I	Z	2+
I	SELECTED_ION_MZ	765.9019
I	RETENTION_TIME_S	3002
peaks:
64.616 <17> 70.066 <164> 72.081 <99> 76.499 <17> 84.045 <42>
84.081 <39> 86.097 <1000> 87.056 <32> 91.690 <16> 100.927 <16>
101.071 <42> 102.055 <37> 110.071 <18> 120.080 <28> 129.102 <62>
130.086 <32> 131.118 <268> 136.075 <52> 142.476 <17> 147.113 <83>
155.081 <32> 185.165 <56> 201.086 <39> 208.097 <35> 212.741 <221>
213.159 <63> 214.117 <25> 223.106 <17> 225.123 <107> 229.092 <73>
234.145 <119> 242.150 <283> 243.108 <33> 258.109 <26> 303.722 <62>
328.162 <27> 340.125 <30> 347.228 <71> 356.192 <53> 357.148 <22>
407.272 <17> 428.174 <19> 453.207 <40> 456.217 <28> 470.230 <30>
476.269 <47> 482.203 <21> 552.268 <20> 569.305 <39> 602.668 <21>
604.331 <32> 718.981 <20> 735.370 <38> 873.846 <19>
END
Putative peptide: LQNNVNLMQELSK
Confidence: very strong, 99%
Next best: n/a
Chemical formula: C64H111N19O22S
Mass error: +1.4 ppm
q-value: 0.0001
Source protein: Signal recognition particle receptor FtsY (ftsY, A0A3F3HDJ5)
Location: 331-343
Neutral mass: 1529.789 Da
Residues whose order the peaks leave open: L1-Q2, N6-L7
Assigned peaks: 147.113: y(1), 234.145: y(2), 347.228: y(3), 476.269: y(4), 604.331: y(5), 735.370: y(6), 242.150: b(2), 356.192: b(3), 470.230: b(4), 569.305: b(5), 129.102: y(1)-H2O, 130.086: y(1)-NH3, 225.123: b(2)-NH3, 453.207: b(4)-NH3, 214.117: internal NV, 229.092: internal NN, 243.108: internal QN, 258.109: internal QE, 328.162: internal NNV, 456.217: internal QNNV, 72.081: immonium V, 84.045: immonium E-H2O, 84.081: immonium K-NH3, 86.097: immonium L/I, 87.056: immonium N, 101.071: immonium Q, 102.055: immonium E

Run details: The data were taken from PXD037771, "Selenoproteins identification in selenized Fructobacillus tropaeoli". Species: Fructobacillus tropaeoli. Conditions of this sample: strain: CRL 2034; material: cell-free extract; medium: MRSf; time: 24 h growth; extract: size-exclusion chromatography selenium peak fraction, trypsin digest. The digest was prepared with trypsin. Fragment spectra were generated by HCD and measured on Q Exactive HF.